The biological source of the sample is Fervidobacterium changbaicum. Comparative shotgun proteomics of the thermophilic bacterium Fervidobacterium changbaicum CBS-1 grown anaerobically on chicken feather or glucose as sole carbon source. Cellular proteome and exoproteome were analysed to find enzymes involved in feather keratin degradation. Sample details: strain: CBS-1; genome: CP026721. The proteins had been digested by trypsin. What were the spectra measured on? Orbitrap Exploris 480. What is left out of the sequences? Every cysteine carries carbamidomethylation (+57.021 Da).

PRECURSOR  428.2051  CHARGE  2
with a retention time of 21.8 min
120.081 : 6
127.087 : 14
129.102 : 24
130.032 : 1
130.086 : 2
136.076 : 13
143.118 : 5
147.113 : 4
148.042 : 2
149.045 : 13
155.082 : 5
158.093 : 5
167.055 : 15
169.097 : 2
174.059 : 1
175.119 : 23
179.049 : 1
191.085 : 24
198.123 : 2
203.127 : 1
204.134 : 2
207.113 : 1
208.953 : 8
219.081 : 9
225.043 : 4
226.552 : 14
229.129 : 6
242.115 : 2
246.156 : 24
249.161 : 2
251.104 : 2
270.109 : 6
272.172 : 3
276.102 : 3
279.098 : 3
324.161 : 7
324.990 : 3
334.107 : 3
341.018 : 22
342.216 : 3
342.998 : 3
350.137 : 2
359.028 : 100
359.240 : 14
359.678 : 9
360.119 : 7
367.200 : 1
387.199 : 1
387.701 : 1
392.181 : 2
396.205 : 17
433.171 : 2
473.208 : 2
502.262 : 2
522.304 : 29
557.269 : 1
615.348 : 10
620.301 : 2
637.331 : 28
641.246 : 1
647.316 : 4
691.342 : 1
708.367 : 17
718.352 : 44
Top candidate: M[+15.9949]ADYIAR
Confidence in the match: confident, 99%
Modifications: oxidation on M1 | Chemical formula: C36H58N10O12S | Theoretical neutral mass: 854.3956 Da | Error: +0.0 ppm | Intensity explained: 39% | Bond coverage: 6 of 6 | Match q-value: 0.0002 | Protein: FprA family A-type flavoprotein (CBS1_09745, A0ABX5QU41) | Protein positions: 266-272 | Observed mass: 854.396 Da
Annotated peaks:
120.081 : 6 "unassigned"
127.087 : 14 "unassigned"
129.102 : 24 "unassigned"
130.032 : 1 "unassigned"
130.086 : 2 "unassigned"
136.076 : 13 "imm(Y)"
143.118 : 5 "unassigned"
147.113 : 4 "unassigned"
148.042 : 2 "unassigned"
149.045 : 13 "unassigned"
155.082 : 5 "b2-CH4SO"
158.093 : 5 "y1-NH3"
167.055 : 15 "unassigned"
169.097 : 2 "unassigned"
174.059 : 1 "unassigned"
175.119 : 23 "y1"
179.049 : 1 "unassigned"
191.085 : 24 "a2"
198.123 : 2 "unassigned"
203.127 : 1 "unassigned"
204.134 : 2 "unassigned"
207.113 : 1 "unassigned"
208.953 : 8 "unassigned"
219.081 : 9 "b2"
225.043 : 4 "unassigned"
226.552 : 14 "unassigned"
229.129 : 6 "y2-NH3"
242.115 : 2 "unassigned"
246.156 : 24 "y2"
249.161 : 2 "unassigned"
251.104 : 2 "unassigned"
270.109 : 6 "b3-CH4SO"
272.172 : 3 "unassigned"
276.102 : 3 "unassigned"
279.098 : 3 "unassigned"
324.161 : 7 "unassigned"
324.990 : 3 "unassigned"
334.107 : 3 "b3"
341.018 : 22 "unassigned"
342.216 : 3 "y3-NH3"
342.998 : 3 "unassigned"
350.137 : 2 "int ADY"
359.028 : 100 "unassigned"
359.240 : 14 "y3"
359.678 : 9 "unassigned"
360.119 : 7 "unassigned"
367.200 : 1 "unassigned"
387.199 : 1 "unassigned"
387.701 : 1 "unassigned"
392.181 : 2 "int DYI"
396.205 : 17 "p-CH4SO++"
433.171 : 2 "b4-CH4SO"
473.208 : 2 "unassigned"
502.262 : 2 "unassigned"
522.304 : 29 "y4"
557.269 : 1 "unassigned"
615.348 : 10 "unassigned"
620.301 : 2 "y5-NH3"
637.331 : 28 "y5"
641.246 : 1 "unassigned"
647.316 : 4 "unassigned"
691.342 : 1 "y6-NH3"
708.367 : 17 "y6"
718.352 : 44 "unassigned"